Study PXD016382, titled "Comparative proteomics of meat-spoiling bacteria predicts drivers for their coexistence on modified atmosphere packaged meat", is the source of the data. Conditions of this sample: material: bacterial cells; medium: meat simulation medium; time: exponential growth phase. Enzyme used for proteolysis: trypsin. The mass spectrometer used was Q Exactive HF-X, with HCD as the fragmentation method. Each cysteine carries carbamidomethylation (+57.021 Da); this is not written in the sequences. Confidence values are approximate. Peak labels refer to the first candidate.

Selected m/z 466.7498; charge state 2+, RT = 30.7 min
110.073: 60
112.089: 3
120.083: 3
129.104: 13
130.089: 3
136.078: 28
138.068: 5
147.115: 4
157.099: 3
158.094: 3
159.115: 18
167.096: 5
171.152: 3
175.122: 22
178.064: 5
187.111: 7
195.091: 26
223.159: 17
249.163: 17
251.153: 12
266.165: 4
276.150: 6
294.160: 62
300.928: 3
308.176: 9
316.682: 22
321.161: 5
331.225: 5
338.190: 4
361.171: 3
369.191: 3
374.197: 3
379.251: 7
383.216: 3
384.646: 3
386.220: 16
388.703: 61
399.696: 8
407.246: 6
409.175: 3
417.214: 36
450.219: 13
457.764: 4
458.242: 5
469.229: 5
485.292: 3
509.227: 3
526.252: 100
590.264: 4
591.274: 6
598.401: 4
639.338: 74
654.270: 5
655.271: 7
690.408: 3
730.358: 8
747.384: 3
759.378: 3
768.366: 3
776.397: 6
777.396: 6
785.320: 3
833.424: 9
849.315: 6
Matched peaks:
ion	m/z
y1 +R	175.12
y2 +Y	338.19
y3 +M	469.23
y4 +G	526.25
y5 +I	639.34
y6 +H	776.40
y6 2+	388.70
y7 +G	833.42
y7 2+	417.21
b2 +VG	157.10
b3 +H	294.16
b4 +I	407.25
y1-NH3	158.09
y2-NH3	321.16
y4-NH3	509.23
y6-NH3	759.38
b3-H2O	276.15
a2	129.10
a3	266.17
a4	379.25
GH-CO internal	167.10
GH internal	195.09
HI-CO internal	223.16
HI internal	251.15
GHI internal	308.18
immonium H	110.07
immonium R-NH3	112.09
immonium Y	136.08
Leading candidate: VGHIGMYR 0.99
Modifications: none | Formula: C41H65N13O10S | Theoretical neutral mass: 931.4698 Da | Precursor mass error: +16.3 ppm | Share of listed intensity explained: 73% | Cleavages seen: 7 of 7 | Species: Brochothrix thermosphacta | Measured neutral mass: 931.485 Da